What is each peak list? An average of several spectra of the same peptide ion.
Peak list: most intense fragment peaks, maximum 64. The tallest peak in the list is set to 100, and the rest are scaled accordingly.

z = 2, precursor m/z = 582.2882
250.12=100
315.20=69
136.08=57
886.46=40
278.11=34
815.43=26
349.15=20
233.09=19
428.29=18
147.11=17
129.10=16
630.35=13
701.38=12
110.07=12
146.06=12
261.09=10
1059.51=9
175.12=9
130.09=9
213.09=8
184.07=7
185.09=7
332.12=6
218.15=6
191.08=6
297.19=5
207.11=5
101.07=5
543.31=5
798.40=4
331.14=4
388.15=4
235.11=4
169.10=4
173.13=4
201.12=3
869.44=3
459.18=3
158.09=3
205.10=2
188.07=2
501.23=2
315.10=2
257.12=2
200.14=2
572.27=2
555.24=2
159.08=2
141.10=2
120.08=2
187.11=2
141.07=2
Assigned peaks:
a2 250.12
y3 315.20
immonium Y 136.08
y9 886.46
b2 278.11
y8 815.43
b3 349.15
y4 428.29
y1 147.11
y1-H2O 129.10
y6 630.35
y7 701.38
b2-NH3 261.09
y1-NH3 130.09
b3-NH3 332.12
y2 218.15
y3-H2O 297.19
YA-CO internal 207.11
y5 543.31
y8-NH3 798.40
b3-H2O 331.14
NASD internal 388.15
YA internal 235.11
PA internal 169.10
y2-NH3 201.12
y9-NH3 869.44
ANA internal 257.12
y2-H2O 200.14
AS internal 159.08
PA-CO internal 141.10
AS-H2O internal 141.07
Top hit: NYANASDLPAK (prob. 0.99)
Mods: none | Elemental formula: C50H78N14O18 | Calculated mass: 1162.5619 Da | Matched intensity: 81%

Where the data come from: The specimen is from Escherichia coli. Precursor fragmentation: HCD.